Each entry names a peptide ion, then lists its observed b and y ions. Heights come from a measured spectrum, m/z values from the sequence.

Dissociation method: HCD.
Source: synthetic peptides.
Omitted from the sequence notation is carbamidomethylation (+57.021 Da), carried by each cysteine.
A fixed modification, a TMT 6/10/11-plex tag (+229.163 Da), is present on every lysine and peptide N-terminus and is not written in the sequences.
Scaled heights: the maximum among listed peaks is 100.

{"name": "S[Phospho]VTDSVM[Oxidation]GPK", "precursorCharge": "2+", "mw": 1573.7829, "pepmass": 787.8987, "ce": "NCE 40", "peak_mz": [376.276, 397.169, 473.328, 530.350, 677.385, 712.312, 776.454, 799.344, 863.486, 1079.560, 1178.629], "rel_int": [34.01, 33.01, 81.01, 100.00, 12.00, 13.00, 2.00, 2.00, 6.00, 2.00, 2.00], "assignment": ["y1", "b1", "y2", "y3", "y4", "b4", "y5", "b5", "y6", "y8", "y9"]}

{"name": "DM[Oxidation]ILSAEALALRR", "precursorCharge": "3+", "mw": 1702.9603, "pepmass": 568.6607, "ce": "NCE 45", "peak_mz": [175.119, 258.174, 314.716, 331.220, 345.197, 350.235, 414.756, 444.304, 450.275, 492.233, 493.791, 515.341, 550.333, 605.317, 606.875, 628.425, 699.462, 718.401, 805.433, 828.505, 876.470, 899.542, 986.574, 1005.512, 1099.658], "rel_int": [100.00, 8.00, 8.00, 5.00, 47.00, 24.00, 4.00, 5.00, 12.00, 35.01, 4.00, 15.00, 7.00, 28.00, 5.00, 7.00, 10.00, 6.00, 7.00, 4.00, 4.00, 5.00, 9.00, 2.00, 3.00], "assignment": ["y1", "y4²⁺", "y5²⁺", "y2", "b1", "y6²⁺", "y7²⁺", "y3", "y8²⁺", "b2", "y9²⁺", "y4", "y10²⁺", "b3", "y11²⁺", "y5", "y6", "b4", "b5", "y7", "b6", "y8", "y9", "b7", "y10"]}

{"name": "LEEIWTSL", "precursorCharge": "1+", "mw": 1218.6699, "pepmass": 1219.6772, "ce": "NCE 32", "peak_mz": [343.254, 472.297, 601.339, 714.424, 900.503, 1001.551, 1088.583], "rel_int": [14.00, 23.00, 100.00, 68.02, 30.00, 18.01, 7.00], "assignment": ["b1", "b2", "b3", "b4", "b5", "b6", "b7"]}

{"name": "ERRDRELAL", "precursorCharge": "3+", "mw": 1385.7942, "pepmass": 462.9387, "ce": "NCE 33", "peak_mz": [132.102, 203.139, 258.161, 336.211, 359.213, 393.725, 436.751, 471.775, 514.802, 515.314, 592.839, 601.367, 628.357, 716.394], "rel_int": [37.13, 17.14, 14.28, 100.00, 77.13, 34.27, 28.56, 17.14, 42.85, 31.42, 8.57, 54.25, 17.14, 65.69], "assignment": ["y1", "y2", "b2²⁺", "b3²⁺", "b1", "b4²⁺", "y7²⁺", "b5²⁺", "y8²⁺", "b2", "b7²⁺", "y5", "b8²⁺", "y6"]}

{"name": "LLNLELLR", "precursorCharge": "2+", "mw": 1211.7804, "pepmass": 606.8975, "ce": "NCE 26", "peak_mz": [175.119, 288.203, 343.254, 401.287, 456.338, 683.465, 757.457, 812.508, 870.541, 925.592, 1038.676], "rel_int": [87.99, 9.00, 49.00, 64.99, 17.00, 12.00, 18.99, 100.00, 48.00, 60.99, 60.01], "assignment": ["y1", "y2", "b1", "y3", "b2", "b4", "y6", "b5", "y7", "b6", "b7"]}

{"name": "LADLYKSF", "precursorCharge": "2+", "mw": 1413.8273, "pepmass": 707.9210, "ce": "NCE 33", "peak_mz": [343.254, 414.291, 529.318, 581.865, 610.376, 625.381, 642.402, 773.440, 805.466, 886.524, 1001.551, 1072.588], "rel_int": [54.98, 23.00, 100.00, 46.00, 11.00, 37.01, 26.00, 20.00, 16.00, 54.00, 18.99, 36.01], "assignment": ["b1", "b2", "b3", "b6²⁺", "y3", "b7²⁺", "b4", "y4", "b5", "y5", "y6", "y7"]}

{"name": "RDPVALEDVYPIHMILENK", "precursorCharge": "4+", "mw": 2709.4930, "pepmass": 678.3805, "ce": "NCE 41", "peak_mz": [193.639, 251.153, 349.213, 376.276, 384.732, 386.271, 441.274, 490.319, 501.298, 505.795, 557.318, 563.309, 578.984, 612.843, 619.361, 694.375, 697.419, 732.445, 742.901, 768.457, 799.443, 845.529, 881.541, 976.570, 1010.583, 1113.629, 1125.610, 1224.679, 1387.742], "rel_int": [1.00, 8.00, 3.00, 12.00, 4.00, 2.00, 4.00, 18.01, 7.00, 7.00, 2.00, 100.00, 2.00, 52.98, 20.00, 52.00, 2.00, 25.00, 18.01, 2.00, 16.00, 16.00, 1.00, 10.00, 2.00, 3.00, 12.00, 6.00, 6.00], "assignment": ["b1²⁺", "b2²⁺", "b4²⁺", "y1", "b5²⁺", "b1", "b6²⁺", "y2", "b2", "b7²⁺", "y7²⁺", "b8²⁺", "b13³⁺", "b9²⁺", "y3", "b10²⁺", "b4", "y4", "b11²⁺", "b5", "b12²⁺", "y5", "b6", "y6", "b7", "y7", "b8", "b9", "b10"]}

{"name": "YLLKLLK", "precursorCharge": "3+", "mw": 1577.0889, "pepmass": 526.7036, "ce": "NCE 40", "peak_mz": [376.276, 393.234, 480.355, 488.833, 489.360, 506.318, 536.897, 545.375, 593.439, 601.917, 602.444, 619.402, 959.702, 976.660, 1072.786], "rel_int": [100.00, 97.02, 28.00, 48.00, 72.02, 85.01, 60.99, 43.99, 62.01, 32.01, 79.98, 41.99, 11.00, 8.00, 4.00], "assignment": ["y1", "b1", "y4²⁺", "b4²⁺", "y2", "b2", "y5²⁺", "b5²⁺", "y6²⁺", "b6²⁺", "y3", "b3", "y4", "b4", "y5"]}

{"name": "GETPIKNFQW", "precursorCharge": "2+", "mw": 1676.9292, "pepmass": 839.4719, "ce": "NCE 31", "peak_mz": [287.192, 333.156, 416.234, 517.282, 542.842, 599.863, 673.398, 727.419, 737.427, 951.525, 1064.609, 1084.677, 1161.662, 1198.720, 1262.709, 1345.788, 1391.752], "rel_int": [5.00, 3.00, 23.00, 27.00, 18.01, 33.01, 39.99, 13.00, 100.00, 17.00, 2.00, 4.00, 34.01, 4.00, 15.00, 3.00, 4.00], "assignment": ["b1", "y2", "b2", "b3", "b6²⁺", "b7²⁺", "b8²⁺", "b5", "b9²⁺", "y5", "y6", "b6", "y7", "b7", "y8", "b8", "y9"]}

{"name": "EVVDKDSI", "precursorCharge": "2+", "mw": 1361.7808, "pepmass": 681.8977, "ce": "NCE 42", "peak_mz": [359.213, 458.281, 515.321, 557.350, 572.834, 616.350, 672.377, 691.419, 806.446, 905.514, 1004.583], "rel_int": [100.00, 62.99, 7.00, 25.00, 48.00, 10.00, 58.98, 43.99, 17.00, 15.00, 10.00], "assignment": ["b1", "b2", "b5²⁺", "b3", "b6²⁺", "b7²⁺", "b4", "y4", "y5", "y6", "y7"]}

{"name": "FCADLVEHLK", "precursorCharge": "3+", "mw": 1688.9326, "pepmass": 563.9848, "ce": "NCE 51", "peak_mz": [313.713, 376.276, 377.239, 378.234, 489.360, 537.269, 608.306, 626.419, 723.333, 755.461, 836.417, 935.486], "rel_int": [3.00, 46.00, 22.00, 3.00, 36.01, 28.00, 13.00, 4.00, 100.00, 1.00, 9.00, 2.00], "assignment": ["y3²⁺", "y1", "b1", "y4²⁺", "y2", "b2", "b3", "y3", "b4", "y4", "b5", "b6"]}

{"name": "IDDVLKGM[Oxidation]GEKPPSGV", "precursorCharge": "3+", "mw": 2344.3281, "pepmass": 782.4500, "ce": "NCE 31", "peak_mz": [343.254, 456.245, 458.281, 571.863, 573.308, 600.374, 673.891, 766.923, 813.503, 887.021, 944.534, 945.552, 999.567, 1002.048], "rel_int": [16.66, 100.00, 33.33, 50.00, 83.35, 16.66, 16.66, 16.66, 16.66, 50.00, 33.33, 50.00, 16.66, 16.66], "assignment": ["b1", "y5", "b2", "b6²⁺", "b3", "b7²⁺", "b8²⁺", "b10²⁺", "y6", "y13²⁺", "y14²⁺", "b11²⁺", "y8", "y15²⁺"]}